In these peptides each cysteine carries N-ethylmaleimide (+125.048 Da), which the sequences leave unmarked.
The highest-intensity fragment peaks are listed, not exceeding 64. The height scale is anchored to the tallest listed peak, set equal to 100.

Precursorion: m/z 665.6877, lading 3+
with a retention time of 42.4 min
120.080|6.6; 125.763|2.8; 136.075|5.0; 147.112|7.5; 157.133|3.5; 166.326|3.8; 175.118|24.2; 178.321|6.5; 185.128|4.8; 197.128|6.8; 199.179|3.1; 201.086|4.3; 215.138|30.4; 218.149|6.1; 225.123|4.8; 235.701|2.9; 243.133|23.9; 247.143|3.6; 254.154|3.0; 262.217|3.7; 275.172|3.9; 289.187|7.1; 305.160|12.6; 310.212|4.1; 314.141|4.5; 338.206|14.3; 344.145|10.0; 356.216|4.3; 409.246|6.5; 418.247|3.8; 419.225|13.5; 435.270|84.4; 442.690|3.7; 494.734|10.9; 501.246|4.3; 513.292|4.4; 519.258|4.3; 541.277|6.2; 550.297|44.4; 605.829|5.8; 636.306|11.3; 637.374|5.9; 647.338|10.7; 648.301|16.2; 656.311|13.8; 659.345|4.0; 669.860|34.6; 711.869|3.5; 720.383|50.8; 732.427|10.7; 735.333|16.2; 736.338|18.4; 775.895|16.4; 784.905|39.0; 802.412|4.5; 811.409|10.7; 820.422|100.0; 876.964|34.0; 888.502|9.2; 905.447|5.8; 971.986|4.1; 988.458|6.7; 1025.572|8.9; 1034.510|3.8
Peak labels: {"y1": 147.112, "y2": 218.149, "y3": 289.187, "y8": 732.427, "y11": 1025.572, "y11++": 513.292, "y13++": 605.829, "y15++": 669.860, "y16++": 720.383, "y17++": 784.905, "y18++": 820.422, "y19++": 876.964, "b2": 243.133, "b3": 356.216, "y16-NH3++": 711.869, "y17-H2O++": 775.895, "y18-H2O++": 811.409, "b2-H2O": 225.123, "b3-H2O": 338.206, "b4-H2O": 409.246, "a2": 215.138, "internal-IA-CO": 157.133, "internal-IA": 185.128, "internal-AE": 201.086}
Peptide: ELIAETGAGQHGVATATVAAK
Est. probability: 99%
Other contenders: -
Modifications: none
Calculated mass: 1994.0433 Da
Matched intensity: 51%
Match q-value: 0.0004
Species: Yarrowia lipolytica
Observed mass: 1994.041 Da

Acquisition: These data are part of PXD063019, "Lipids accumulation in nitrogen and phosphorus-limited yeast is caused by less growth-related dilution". Species listed for the study: Yarrowia lipolytica and Rhodotorula toruloides. Sample conditions: strain: IFO0880; material: cells; method: label-free data-dependent acquisition, Orbitrap Fusion Lumos. The proteins were cleaved with trypsin. MS2 fragmentation method: HCD.